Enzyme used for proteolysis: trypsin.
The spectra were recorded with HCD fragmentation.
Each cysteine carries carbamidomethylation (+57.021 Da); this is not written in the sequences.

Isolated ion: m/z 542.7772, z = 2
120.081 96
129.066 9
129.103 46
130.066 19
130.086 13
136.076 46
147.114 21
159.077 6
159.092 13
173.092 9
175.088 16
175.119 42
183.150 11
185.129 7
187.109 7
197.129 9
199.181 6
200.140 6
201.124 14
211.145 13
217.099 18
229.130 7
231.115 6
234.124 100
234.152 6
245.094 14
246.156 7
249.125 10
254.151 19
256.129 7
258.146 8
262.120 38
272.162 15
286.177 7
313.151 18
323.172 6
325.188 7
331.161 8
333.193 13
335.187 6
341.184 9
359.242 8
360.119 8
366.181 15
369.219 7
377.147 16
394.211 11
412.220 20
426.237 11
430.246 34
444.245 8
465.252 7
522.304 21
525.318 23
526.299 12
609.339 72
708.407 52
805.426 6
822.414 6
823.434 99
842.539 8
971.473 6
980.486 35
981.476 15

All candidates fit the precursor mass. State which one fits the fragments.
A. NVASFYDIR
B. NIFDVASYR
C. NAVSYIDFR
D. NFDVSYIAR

D - NFDVSYIAR. Totals of matched b and y ions: 1 for A, 1 for B, 1 for C and 10 for D.

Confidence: very strong
Ion assignments:
m/z 120.08: Imm-F
m/z 136.08: Imm-Y
m/z 175.12: y1
m/z 185.13: int IA
m/z 187.11: int VS
m/z 229.13: y2-NH3
m/z 234.12: a2
m/z 245.09: b2-NH3
m/z 246.16: y2
m/z 262.12: b2
m/z 359.24: y3
m/z 360.12: b3-NH3
m/z 377.15: b3
m/z 412.22: y7 2+
m/z 522.30: y4
m/z 609.34: y5
m/z 708.41: y6
m/z 805.43: y7-H2O
m/z 823.43: y7